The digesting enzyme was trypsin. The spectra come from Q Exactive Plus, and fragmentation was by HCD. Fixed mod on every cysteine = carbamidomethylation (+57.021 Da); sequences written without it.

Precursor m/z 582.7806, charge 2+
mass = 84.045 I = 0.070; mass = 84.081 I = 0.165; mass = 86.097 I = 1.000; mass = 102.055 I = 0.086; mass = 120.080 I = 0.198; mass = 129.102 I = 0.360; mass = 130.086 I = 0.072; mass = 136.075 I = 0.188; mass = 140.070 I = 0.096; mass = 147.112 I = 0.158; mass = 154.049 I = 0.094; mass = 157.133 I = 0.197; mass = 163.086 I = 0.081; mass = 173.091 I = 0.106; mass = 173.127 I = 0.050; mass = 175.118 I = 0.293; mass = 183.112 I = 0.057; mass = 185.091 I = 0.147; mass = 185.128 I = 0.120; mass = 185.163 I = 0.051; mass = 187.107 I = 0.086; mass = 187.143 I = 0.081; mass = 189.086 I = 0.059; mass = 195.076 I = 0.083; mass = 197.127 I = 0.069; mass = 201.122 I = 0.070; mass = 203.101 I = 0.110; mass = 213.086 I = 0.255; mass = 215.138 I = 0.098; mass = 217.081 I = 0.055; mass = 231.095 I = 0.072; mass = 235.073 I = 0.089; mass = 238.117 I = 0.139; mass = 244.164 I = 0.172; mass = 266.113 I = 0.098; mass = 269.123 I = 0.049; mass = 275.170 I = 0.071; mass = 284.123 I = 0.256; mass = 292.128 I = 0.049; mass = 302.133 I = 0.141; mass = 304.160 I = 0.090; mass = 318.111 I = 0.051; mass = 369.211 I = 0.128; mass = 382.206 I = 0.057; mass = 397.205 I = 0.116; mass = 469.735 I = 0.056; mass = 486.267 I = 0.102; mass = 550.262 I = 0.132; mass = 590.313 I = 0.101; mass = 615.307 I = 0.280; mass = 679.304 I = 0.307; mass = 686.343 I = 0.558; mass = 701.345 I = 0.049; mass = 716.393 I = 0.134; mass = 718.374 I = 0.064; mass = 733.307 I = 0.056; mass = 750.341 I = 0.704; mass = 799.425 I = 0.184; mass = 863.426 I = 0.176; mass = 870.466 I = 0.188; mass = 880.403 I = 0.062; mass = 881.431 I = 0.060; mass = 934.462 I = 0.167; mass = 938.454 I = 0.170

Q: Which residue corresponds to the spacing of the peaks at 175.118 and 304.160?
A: The gap is 129.042, which matches glutamine (Q) with deamidation, residue mass 129.043.

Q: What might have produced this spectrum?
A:
1. ETALAEM[+15.9949]VQ[+0.9840]R, probability 0.99

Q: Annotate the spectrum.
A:
| m/z | ion |
|---|---|
| 84.045 | imm(E-H2O) |
| 86.097 | imm(L/I) |
| 102.055 | a1 |
| 157.133 | int. AL-CO |
| 173.091 | int. TA |
| 175.118 | y1 |
| 185.128 | int. AL |
| 203.101 | a2 |
| 213.086 | b2-H2O |
| 231.095 | b2 |
| 284.123 | b3-H2O |
| 302.133 | b3 |
| 304.160 | y2 |
| 397.205 | b4-H2O |
| 486.267 | y4-CH4SO |
| 550.262 | y4 |
| 615.307 | y5-CH4SO |
| 679.304 | y5 |
| 686.343 | y6-CH4SO |
| 733.307 | y6-NH3 |
| 750.341 | y6 |
| 799.425 | y7-CH4SO |
| 863.426 | y7 |
| 870.466 | y8-CH4SO |
| 934.462 | y8 |

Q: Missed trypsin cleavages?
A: Zero missed sites.

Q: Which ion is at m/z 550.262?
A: At m/z 550.262: y4, corresponding to the last 4 residues (MVQR), charge 1+.

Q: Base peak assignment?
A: The ion imm(L/I) accounts for m/z 86.097: the immonium ion of leucine or isoleucine.

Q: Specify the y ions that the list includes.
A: y1, y2, y4, y5, y6, y7 and y8.